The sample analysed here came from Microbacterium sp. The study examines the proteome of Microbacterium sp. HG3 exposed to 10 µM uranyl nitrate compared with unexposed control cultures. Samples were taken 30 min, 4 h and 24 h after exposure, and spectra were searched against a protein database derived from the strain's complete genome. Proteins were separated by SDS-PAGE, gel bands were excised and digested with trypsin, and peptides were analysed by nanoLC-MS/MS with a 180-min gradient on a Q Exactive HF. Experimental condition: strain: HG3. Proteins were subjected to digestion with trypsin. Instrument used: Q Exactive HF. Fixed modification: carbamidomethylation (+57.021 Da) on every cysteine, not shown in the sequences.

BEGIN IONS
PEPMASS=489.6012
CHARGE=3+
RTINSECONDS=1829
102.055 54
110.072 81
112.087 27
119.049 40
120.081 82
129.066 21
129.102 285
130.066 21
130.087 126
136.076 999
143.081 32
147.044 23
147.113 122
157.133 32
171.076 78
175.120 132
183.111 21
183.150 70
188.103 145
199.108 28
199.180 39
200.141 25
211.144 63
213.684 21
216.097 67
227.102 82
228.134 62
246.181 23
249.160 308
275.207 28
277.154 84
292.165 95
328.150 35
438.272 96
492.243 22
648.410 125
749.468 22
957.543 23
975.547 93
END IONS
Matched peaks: 147.113 (y1), 275.207 (y2), 438.272 (y3), 648.410 (y5), 749.468 (y6), 975.547 (y8), 277.154 (b2), 492.243 (b4), 129.102 (y1-H2O), 130.087 (y1-NH3), 957.543 (y8-H2O), 249.160 (a2), 183.150 (internal PI-CO), 188.103 (internal NT-CO), 199.108 (internal TP), 200.141 (internal LN-CO), 211.144 (internal PI), 216.097 (internal NT), 227.102 (internal PE), 228.134 (internal LN), 292.165 (internal YK), 328.150 (internal TPE), 102.055 (Imm-E), 136.076 (Imm-Y)
Peptide call: YLNTPETPIYKK [0.95]; alternatively YLNTPETPLYKK [0.05]
PTMs: none | Elemental formula: C69H107N15O20 | Mass error: +0.1 ppm | Share of listed intensity explained: 82% | Observed mass: 1465.782 Da | Order taken from the database: Y1-L2, N3-T4, P5-E6, P8-I9